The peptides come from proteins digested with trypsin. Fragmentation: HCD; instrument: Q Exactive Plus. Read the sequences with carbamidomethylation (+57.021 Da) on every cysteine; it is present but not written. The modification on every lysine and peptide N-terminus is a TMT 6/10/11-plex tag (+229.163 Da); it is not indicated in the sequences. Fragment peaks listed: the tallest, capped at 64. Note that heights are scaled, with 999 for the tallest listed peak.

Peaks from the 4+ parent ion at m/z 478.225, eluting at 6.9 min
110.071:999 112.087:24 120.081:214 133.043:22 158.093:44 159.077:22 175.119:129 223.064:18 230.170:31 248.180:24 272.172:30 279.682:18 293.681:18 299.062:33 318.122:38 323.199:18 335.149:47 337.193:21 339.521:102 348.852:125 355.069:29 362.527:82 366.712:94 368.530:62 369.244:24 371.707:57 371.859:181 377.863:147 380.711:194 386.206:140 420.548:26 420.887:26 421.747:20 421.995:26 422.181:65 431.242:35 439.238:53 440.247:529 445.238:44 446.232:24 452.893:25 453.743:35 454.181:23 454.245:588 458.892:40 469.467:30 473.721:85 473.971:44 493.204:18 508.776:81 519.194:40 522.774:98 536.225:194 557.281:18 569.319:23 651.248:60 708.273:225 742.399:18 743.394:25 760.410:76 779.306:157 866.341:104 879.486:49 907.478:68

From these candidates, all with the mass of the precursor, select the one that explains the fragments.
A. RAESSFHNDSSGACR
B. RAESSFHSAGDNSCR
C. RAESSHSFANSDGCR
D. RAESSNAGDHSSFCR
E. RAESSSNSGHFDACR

Option B, RAESSFHSAGDNSCR.

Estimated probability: 99%
Peak annotations: 110.071 immonium H; 112.087 immonium R-NH3; 120.081 immonium F; 133.043 immonium C(cam); 158.093 y_1-NH3; 159.077 int(SA); 175.119 y_1; 230.170 tag ion; 293.681 b_3^2+; 318.122 y_2-NH3; 335.149 y_2; 337.193 b_4^2+; 348.852 b_7^3+; 371.707 b_5-H2O^2+; 377.863 b_8^3+; 380.711 b_5^2+; 420.548 b_10^3+; 422.181 y_3; 445.238 b_6-H2O^2+; 454.245 b_6^2+; 458.892 b_11^3+; 473.721 precursor-H2O^4+; 473.971 precursor-NH3^4+; 493.204 y_9-H2O^2+; 519.194 y_4-NH3; 522.774 b_7^2+; 536.225 y_4; 557.281 b_8-H2O^2+; 569.319 b_3-NH3; 651.248 y_5; 708.273 y_6; 742.399 b_5-H2O; 743.394 b_5-NH3; 760.410 b_5; 779.306 y_7; 866.341 y_8; 879.486 a_6; 907.478 b_6